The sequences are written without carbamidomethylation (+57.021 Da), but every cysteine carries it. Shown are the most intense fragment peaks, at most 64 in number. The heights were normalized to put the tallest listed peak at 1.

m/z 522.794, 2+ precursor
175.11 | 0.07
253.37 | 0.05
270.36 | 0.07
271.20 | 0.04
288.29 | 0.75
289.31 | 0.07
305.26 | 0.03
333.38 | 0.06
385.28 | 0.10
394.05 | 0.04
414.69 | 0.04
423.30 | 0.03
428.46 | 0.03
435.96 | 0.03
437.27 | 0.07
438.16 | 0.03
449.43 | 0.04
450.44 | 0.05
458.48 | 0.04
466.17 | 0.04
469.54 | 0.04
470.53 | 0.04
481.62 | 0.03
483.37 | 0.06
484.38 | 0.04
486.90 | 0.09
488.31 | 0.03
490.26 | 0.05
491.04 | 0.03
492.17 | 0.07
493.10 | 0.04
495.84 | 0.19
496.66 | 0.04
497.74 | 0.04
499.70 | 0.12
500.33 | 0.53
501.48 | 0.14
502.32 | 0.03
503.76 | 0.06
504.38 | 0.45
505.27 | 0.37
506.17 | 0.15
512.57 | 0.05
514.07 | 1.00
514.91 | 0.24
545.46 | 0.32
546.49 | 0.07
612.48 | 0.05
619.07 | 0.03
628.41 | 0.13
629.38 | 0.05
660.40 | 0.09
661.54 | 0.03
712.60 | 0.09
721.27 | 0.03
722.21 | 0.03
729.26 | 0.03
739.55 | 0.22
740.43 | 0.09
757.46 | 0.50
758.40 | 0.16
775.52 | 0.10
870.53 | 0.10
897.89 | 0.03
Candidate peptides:
1. LRDDKELR - high
Modifications: none
Chemical formula: C43H77N15O15
Cleavages seen: 6 of 7
Organism: Mus musculus
Residues the ladder does not order: L1-R2
What each peak is: {"175.11": "y1", "253.37": "b2-NH3", "288.29": "y2", "385.28": "b3", "483.37": "b4-NH3", "500.33": "b4", "501.48": "b4 iso1", "514.07": "parent-H2O 2+", "545.46": "y4", "546.49": "y4 iso1", "628.41": "b5", "629.38": "b5 iso1", "660.40": "y5", "661.54": "y5 iso1", "739.55": "b6-H2O", "757.46": "b6", "775.52": "y6", "870.53": "b7"}

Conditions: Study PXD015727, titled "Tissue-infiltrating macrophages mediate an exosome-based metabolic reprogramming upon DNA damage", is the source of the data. This sample is of Mus musculus origin. The sample: run type: fraction series; material: bone marrow-derived macrophage conditioned medium; medium: serum-free medium; time: 24 hours culture; extract: SDS-PAGE gel slices, in-gel trypsin digest. The protein sample was treated with trypsin for digestion. Note that the instrument was LTQ Orbitrap. Fragments were measured at unit resolution, so match them within 0.5 m/z.